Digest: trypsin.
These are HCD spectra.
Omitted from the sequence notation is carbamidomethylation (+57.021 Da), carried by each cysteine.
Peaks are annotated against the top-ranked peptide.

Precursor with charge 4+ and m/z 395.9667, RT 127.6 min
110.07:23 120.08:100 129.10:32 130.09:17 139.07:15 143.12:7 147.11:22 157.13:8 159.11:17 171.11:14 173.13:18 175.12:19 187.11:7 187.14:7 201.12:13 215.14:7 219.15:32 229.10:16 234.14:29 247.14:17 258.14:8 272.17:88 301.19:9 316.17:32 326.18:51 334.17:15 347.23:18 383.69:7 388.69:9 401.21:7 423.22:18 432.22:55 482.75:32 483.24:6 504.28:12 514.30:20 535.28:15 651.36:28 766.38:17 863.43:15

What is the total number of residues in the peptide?
Peptide length = 14 residues.

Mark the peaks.
175.12,y1
272.17,y2
401.21,y3
514.30,y4
651.36,y5
326.18,y5^2+
766.38,y6
383.69,y6^2+
863.43,y7
432.22,y7^2+
482.75,y8^2+
247.14,b2
334.17,b3
504.28,b5
423.22,y7-H2O^2+
316.17,b3-H2O
219.15,a2
143.12,internal VA-CO
159.11,internal SV-CO
171.11,internal VA
187.11,internal SV
187.14,internal IT-CO
215.14,internal IT
258.14,internal SVA
110.07,imm H
120.08,imm F

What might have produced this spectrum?
VFSVAITPDHLEPR, secure

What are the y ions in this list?
y1, y2, y3, y4, y5, y6, y7 and y8.

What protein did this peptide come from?
Collagen alpha-1(VI) chain (COL6A1, P12109), residues 186 to 199.

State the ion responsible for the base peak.
At m/z 120.08 the ion is imm F, which denotes the immonium ion of phenylalanine.